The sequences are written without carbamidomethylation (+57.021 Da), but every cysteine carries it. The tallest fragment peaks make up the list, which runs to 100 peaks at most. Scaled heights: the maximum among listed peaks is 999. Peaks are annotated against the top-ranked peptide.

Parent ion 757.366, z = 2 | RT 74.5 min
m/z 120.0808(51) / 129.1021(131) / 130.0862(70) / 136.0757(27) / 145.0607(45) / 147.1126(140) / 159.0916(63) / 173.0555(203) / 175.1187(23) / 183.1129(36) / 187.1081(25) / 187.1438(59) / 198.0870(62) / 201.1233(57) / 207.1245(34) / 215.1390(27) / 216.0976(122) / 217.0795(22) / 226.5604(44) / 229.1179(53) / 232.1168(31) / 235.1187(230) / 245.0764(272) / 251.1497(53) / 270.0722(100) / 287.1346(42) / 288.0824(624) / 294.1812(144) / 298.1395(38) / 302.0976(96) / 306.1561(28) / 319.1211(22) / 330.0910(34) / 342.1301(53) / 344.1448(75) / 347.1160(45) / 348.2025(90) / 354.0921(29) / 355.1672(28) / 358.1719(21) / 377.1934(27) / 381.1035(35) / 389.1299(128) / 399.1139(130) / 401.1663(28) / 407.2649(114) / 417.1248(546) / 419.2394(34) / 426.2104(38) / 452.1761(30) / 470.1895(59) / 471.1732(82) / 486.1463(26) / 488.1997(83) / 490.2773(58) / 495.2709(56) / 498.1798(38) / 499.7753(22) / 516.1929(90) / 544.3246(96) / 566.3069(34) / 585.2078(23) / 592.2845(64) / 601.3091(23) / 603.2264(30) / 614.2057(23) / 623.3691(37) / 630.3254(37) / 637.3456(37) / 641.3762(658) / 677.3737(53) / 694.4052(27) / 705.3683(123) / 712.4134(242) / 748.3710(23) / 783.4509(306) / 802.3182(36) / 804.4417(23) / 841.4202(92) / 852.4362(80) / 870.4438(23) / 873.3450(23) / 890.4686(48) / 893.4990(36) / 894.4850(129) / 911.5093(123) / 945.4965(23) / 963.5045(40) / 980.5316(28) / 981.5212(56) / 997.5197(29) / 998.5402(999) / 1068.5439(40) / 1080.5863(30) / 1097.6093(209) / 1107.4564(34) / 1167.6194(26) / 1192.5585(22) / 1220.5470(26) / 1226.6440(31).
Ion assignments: 147.1126 is y1, 129.1021 is y1-H2O, 841.4202 is y7, 130.0862 is y1-NH3, 159.0916 is imm W, 201.1233 is y2-NH3, 347.1160 is b2, 1068.5439 is y10, 630.3254 is y5, 997.5197 is y9, 1167.6194 is y11, 748.3710 is p-H2O^2, 319.1211 is a2
Potential peptides:
1. WCVAGVPNPEWAK, probability 0.90
Modified residues: only the fixed ones
Matched intensity: 9%
Bonds covered: 6 of 12
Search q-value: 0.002
Protein match: Leucyl aminopeptidase (Aminopeptidase T) (Ferpe_0941, H9UC08)
Organism: Fervidobacterium pennivorans
Precursor neutral mass: 1512.717 Da
Stretches of unproven order: W1-C2, G5-V6, P7-N8, P9-A12

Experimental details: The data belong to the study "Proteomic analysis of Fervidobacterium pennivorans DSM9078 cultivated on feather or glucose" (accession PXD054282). Species: Fervidobacterium pennivorans DSM 9078. The sample: strain: DSM 9078; genome: CP003260. Digested with trypsin. The instrument used was Orbitrap Exploris 480.